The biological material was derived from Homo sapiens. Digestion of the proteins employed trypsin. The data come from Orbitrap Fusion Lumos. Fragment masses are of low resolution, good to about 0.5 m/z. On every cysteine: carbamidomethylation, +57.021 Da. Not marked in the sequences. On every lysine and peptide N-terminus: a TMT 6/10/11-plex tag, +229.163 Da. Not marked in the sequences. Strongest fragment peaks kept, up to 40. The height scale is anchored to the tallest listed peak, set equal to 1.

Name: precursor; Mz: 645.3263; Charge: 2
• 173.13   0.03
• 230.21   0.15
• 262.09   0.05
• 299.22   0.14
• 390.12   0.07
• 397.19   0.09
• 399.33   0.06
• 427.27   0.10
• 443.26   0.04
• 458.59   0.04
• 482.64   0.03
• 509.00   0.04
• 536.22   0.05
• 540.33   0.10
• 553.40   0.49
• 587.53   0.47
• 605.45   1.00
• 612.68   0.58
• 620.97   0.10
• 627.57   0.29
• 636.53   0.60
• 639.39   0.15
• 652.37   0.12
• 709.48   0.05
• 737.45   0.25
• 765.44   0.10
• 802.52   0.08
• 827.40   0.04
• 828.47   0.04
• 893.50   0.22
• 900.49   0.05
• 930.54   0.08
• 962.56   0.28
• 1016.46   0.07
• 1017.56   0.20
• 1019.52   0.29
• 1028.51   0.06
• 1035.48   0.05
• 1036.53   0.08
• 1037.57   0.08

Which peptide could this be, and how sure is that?
  S(ph)QLVYQSR | 0.99

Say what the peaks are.
262.09 [y2], 390.12 [y3], 397.19 [b1], 427.27 [b2-H3PO4], 536.22 [y4-NH3], 540.33 [b3-H3PO4], 553.40 [y4], 636.53 [p-H2O(2+)], 639.39 [b4-H3PO4], 652.37 [y5], 709.48 [a4], 737.45 [b4], 765.44 [y6], 802.52 [b5-H3PO4], 893.50 [y7], 900.49 [b5], 930.54 [b6-H3PO4], 1017.56 [b7-H3PO4], 1028.51 [b6]